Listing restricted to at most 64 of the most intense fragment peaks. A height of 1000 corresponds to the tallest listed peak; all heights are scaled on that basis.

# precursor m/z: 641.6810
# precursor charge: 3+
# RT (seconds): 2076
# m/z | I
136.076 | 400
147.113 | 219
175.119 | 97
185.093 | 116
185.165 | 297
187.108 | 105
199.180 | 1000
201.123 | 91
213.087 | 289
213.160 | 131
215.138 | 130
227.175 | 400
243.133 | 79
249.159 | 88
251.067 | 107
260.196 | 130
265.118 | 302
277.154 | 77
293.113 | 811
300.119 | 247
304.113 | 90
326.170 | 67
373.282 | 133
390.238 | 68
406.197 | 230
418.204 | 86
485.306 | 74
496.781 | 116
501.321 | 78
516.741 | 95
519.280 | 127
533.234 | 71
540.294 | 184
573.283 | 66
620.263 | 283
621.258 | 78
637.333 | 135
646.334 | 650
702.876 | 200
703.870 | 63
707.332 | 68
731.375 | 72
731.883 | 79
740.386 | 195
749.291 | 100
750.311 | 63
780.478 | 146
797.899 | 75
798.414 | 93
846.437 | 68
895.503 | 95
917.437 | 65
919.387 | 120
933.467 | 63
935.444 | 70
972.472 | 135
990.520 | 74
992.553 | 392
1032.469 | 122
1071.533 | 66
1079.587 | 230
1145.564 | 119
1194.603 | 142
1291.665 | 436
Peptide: IIYELPDSPDGNHVLLK
Assignment confidence: high, 99%
Lower-ranked matches: n/a
Mods: none | Theoretical neutral mass: 1922.0149 Da | Mass error: +3.2 ppm | Explained intensity: 73% | Cleavages seen: 12 of 16 | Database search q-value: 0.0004
Matched peaks: a2 at 199.18 | int YE at 293.11 | y12²⁺ at 646.33 | y12 at 1291.67 | immonium Y at 136.08 | b2 at 227.18 | y9 at 992.55 | int YE-CO at 265.12 | int VL-CO at 185.17 | int PD at 213.09 | int PDS at 300.12 | y10 at 1079.59 | int IYE at 406.20 | y1 at 147.11 | y13²⁺ at 702.88 | y10²⁺ at 540.29 | y7 at 780.48 | y11 at 1194.60 | y12-H2O²⁺ at 637.33 | y3 at 373.28 | int VL at 213.16 | y2 at 260.20 | int EL-CO at 215.14 | b4 at 519.28 | int SP at 185.09 | y9²⁺ at 496.78 | y8 at 895.50 | int IY-CO at 249.16 | int EL at 243.13 | int IY at 277.15 | b3 at 390.24 | int LPD at 326.17

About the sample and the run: The sample was obtained from Pocillopora acuta. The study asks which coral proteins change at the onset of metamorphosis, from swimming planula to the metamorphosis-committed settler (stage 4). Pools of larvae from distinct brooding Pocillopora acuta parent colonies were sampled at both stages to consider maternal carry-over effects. The sample: material: whole larvae (pool of 10); time: planula larva. Protease: trypsin. Instrument used: Q Exactive HF. Fragmentation used: HCD.